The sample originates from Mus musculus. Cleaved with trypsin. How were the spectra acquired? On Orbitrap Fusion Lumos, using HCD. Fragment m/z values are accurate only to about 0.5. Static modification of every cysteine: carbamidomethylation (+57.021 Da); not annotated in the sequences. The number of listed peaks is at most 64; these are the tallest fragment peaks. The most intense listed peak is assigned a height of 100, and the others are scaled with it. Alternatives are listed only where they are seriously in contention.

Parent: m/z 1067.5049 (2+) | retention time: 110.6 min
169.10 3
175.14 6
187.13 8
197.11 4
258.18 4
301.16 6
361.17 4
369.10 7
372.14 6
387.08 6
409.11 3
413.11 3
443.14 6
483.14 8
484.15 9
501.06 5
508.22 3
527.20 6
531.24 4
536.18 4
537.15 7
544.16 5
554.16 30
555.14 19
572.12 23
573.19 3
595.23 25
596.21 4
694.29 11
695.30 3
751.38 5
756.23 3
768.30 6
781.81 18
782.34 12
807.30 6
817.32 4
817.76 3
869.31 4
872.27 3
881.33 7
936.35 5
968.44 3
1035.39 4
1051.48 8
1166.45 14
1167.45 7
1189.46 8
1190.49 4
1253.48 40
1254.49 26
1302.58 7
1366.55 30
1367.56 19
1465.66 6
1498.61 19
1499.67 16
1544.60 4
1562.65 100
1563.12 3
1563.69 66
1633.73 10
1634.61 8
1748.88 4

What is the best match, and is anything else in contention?
EAGENAPVLSDDELVSM[Oxidation]SVR
Chance of being right: 98%
Alternatives: none close

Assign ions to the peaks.
  1562.65 y14
  1253.48 y11
  1366.55 y12
  554.16 b6-18
  1254.49 y11 isotope
  595.23 y5
  572.12 b6
  1367.56 y12 isotope
  781.81 y14^2+
  1166.45 y10
  694.29 y6
  1633.73 y15
  484.15 b5-17
  483.14 b5-18
  1634.61 y15 isotope
  1051.48 y9
  1167.45 y10 isotope
  881.33 b9
  369.10 b4-18
  175.14 y1
  807.30 y7
  768.30 b8
  1465.66 y13
  387.08 b4
  936.35 y8
  501.06 b5
  751.38 b8-17
  544.16 a6
  361.17 y3
  258.18 b3
  817.32 y15^2+
  596.21 y5 isotope
  1544.60 y14-18
  508.22 y4
  695.30 y6 isotope
  573.19 b6 isotope
  968.44 b10

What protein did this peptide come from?
Transcription factor MafK (Mafk, Q61827), residues 16 to 35.

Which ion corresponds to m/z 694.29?
Ion y6 is the peak at m/z 694.29: the last 6 residues (VSMSVR), charge 1+.

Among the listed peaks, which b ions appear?
b3, b4, b5, b6, b8, b9 and b10.

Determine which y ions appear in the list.
y1, y3, y4, y5, y6, y7, y8, y9, y10, y11, y12, y13, y14 and y15.